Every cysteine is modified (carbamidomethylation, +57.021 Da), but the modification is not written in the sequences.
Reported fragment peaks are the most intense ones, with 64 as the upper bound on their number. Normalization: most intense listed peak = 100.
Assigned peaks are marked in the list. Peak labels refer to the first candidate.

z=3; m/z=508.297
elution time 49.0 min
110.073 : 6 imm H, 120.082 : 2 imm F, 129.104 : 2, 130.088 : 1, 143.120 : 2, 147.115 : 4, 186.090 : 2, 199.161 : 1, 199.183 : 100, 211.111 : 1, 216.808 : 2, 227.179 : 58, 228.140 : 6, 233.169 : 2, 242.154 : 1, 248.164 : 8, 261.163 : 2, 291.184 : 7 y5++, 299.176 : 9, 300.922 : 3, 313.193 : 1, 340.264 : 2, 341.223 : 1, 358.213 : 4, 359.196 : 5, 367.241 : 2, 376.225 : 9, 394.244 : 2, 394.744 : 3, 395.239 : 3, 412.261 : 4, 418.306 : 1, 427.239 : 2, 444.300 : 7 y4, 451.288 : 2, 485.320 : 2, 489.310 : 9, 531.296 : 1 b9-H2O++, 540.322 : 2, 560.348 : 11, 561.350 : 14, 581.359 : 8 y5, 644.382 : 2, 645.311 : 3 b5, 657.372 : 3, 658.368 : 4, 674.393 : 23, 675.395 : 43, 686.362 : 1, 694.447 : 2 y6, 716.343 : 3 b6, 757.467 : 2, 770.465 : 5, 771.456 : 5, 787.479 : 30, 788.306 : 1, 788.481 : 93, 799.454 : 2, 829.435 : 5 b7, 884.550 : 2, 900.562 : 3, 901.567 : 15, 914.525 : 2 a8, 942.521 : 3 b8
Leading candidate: RPFEDALIHGLVR
Conf.: 90%
PTMs: none
Elemental formula: C69H111N21O18
Source protein: Valine--tRNA ligase (valS, A0A291C1F8)
Protein's organism: Brochothrix thermosphacta
Neutral mass: 1521.869 Da
Order not fixed by the main ion series: R1-D5, G10-R13

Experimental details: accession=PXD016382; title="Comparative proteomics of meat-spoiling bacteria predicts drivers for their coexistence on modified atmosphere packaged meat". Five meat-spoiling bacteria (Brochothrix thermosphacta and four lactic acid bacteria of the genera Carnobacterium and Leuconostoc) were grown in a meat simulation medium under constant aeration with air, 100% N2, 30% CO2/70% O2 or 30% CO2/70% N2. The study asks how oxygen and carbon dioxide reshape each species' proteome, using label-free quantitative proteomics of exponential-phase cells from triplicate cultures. Experimental condition: material: bacterial cells; medium: meat simulation medium; time: exponential growth phase. The protease here was trypsin. Spectra from Q Exactive HF-X, fragmentation method HCD.